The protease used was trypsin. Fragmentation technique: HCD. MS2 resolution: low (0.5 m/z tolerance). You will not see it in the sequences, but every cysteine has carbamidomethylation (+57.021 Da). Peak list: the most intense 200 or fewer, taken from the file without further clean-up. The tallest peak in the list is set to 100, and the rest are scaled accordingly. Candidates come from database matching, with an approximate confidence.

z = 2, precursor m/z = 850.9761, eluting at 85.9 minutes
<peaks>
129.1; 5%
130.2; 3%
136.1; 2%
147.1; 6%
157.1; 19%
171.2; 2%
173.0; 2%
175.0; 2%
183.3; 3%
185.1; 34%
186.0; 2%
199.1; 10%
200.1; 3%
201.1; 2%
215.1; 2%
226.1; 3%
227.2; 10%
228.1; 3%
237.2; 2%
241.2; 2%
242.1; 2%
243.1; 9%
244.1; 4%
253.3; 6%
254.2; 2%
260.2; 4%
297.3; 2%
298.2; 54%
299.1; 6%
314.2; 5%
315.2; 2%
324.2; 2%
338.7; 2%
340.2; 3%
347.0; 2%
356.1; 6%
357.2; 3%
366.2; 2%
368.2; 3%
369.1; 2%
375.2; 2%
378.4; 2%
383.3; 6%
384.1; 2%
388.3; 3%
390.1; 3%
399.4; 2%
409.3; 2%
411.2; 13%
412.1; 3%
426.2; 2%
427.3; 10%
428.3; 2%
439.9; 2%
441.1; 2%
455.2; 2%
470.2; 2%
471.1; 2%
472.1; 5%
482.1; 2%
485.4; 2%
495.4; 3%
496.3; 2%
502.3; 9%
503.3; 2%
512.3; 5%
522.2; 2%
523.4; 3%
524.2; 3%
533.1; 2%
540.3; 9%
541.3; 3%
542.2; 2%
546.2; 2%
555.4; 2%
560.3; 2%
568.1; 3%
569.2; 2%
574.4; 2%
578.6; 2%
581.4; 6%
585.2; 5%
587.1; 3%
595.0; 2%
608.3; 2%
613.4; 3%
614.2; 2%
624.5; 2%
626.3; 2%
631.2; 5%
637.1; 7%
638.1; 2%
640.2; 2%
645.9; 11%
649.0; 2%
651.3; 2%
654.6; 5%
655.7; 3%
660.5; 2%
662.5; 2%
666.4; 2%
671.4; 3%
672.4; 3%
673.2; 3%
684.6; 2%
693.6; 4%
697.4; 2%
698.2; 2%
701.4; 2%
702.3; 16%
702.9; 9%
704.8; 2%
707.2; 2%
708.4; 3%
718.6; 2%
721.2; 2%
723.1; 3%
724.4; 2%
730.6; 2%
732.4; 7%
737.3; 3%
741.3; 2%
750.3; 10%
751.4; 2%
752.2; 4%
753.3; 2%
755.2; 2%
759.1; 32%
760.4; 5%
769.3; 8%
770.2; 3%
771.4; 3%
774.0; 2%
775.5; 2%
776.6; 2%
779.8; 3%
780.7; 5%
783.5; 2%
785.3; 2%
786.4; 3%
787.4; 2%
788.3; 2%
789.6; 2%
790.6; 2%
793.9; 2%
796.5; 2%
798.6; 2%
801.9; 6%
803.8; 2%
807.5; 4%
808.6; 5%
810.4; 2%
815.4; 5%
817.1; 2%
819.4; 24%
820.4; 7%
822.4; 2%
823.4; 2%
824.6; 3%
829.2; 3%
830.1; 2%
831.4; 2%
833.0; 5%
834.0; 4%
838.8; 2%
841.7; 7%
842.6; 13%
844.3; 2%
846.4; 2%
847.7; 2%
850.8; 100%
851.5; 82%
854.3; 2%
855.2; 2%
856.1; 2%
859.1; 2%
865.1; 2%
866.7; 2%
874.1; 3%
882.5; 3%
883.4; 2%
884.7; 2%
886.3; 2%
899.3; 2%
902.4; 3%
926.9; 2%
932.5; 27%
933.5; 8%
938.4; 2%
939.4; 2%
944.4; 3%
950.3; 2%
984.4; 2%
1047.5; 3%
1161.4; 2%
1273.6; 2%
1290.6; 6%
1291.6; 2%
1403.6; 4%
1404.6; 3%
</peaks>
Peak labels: 147.1 is y1, 260.2 is y2, 388.3 is y3, 502.3 is y4, 631.2 is y5, 732.4 is y6, 819.4 is y7, 932.5 is y8, 1047.5 is y9, 581.4 is y10²⁺, 1290.6 is y11, 645.9 is y11²⁺, 702.3 is y12²⁺, 759.1 is y13²⁺, 815.4 is y14²⁺, 185.1 is b2, 298.2 is b3, 411.2 is b4, 540.3 is b5, 769.3 is b7, 882.5 is b8, 129.1 is y1-H2O, 613.4 is y5-H2O, 1273.6 is y11-NH3, 157.1 is a2, 383.3 is a4, 512.3 is a5, 412.1 is b4 iso1, 503.3 is y4 iso1, 541.3 is b5 iso1, 614.2 is y5-H2O iso1, 770.2 is b7 iso1, 820.4 is y7 iso1, 883.4 is b8 iso1, 933.5 is y8 iso1, 1291.6 is y11 iso1
Candidate: AILLENDLSTENKLK
Assignment confidence: 0.99
PTMs: none; Formula: C74H129N19O26; Theoretical neutral mass: 1699.9356 Da; Precursor error: +1.2 ppm; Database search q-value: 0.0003; Observed mass: 1699.938 Da